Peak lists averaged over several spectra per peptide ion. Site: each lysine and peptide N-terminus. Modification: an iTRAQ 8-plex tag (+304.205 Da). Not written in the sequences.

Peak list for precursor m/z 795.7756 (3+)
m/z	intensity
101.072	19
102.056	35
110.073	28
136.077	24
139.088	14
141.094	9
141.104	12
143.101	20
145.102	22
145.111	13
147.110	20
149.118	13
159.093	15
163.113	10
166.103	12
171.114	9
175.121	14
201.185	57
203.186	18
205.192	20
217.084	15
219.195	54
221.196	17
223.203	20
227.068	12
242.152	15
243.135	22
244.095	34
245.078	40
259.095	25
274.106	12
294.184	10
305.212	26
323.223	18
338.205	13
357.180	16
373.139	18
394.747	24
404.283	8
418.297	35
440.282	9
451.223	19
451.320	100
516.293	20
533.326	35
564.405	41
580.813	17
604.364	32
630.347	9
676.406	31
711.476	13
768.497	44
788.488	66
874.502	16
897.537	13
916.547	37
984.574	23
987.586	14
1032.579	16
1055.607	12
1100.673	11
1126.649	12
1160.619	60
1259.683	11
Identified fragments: 451.32 [y1+], 788.49 [b5+], 1160.62 [b8+], 768.50 [y4+], 564.41 [y2+], 916.55 [b6+], 102.06 [imm. E], 418.30 [b1+], 533.33 [b2+], 604.36 [b3+], 305.21 [tag ion], 984.57 [y6+], 101.07 [imm. Q], 373.14 [internal QDE], 357.18 [internal LQD], 242.15 [internal VAA], 711.48 [y3+], 897.54 [y5+], 1055.61 [y7+], 274.11 [internal SEG], 1126.65 [y8+], 1259.68 [b9+]
Peptide call: LDAALQDEVAASEGFLK
Match probability: 99%
Modified residues: only the fixed ones; Molecular formula: C92[13C]14H173N25[15N]2O34; Calculated mass: 2384.3049 Da; Bond coverage: 14 of 16; Species: Escherichia coli

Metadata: The sample material stems from Escherichia coli. Fragmentation by HCD.